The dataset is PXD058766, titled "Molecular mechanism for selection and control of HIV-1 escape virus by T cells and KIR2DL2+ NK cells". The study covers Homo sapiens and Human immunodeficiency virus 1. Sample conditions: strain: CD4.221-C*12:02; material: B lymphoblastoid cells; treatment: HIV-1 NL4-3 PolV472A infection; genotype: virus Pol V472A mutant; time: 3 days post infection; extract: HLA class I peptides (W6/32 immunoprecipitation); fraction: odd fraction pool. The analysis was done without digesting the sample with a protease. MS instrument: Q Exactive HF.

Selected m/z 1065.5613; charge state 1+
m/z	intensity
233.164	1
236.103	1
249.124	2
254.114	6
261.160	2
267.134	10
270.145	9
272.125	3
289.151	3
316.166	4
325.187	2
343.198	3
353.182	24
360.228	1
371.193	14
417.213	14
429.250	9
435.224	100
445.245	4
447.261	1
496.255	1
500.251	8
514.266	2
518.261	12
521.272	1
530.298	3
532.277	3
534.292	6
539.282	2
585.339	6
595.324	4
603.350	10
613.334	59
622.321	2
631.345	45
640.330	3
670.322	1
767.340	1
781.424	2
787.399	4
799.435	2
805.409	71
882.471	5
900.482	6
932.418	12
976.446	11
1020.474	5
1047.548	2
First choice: FIPSSVPATF (99%)
PTMs: none
Theoretical neutral mass: 1064.5542 Da
Precursor mass error: -0.2 ppm
Source protein: AP-2 complex subunit beta (AP2B1, P63010)
Residues: 668-677
Organism: Homo sapiens
Order not fixed by the main ion series: F1-I2, P3-S4, P7-A8
Peak identities: y2 (267.134), y4 (435.224), y5 (534.292), y8 (805.409), b2 (261.160), b4 (445.245), b5 (532.277), b6 (631.345), b8 (799.435), b9 (900.482), y2-18 (249.124), y4-18 (417.213), y8-18 (787.399), b5-18 (514.266), b6-18 (613.334), b8-18 (781.424), b9-18 (882.471), a2 (233.164), a6 (603.350), precursor-18 (1047.548), int PSS-18 (254.114), int PAT (270.145), int PSS (272.125), int PSSV (371.193), int PSSVPA (539.282)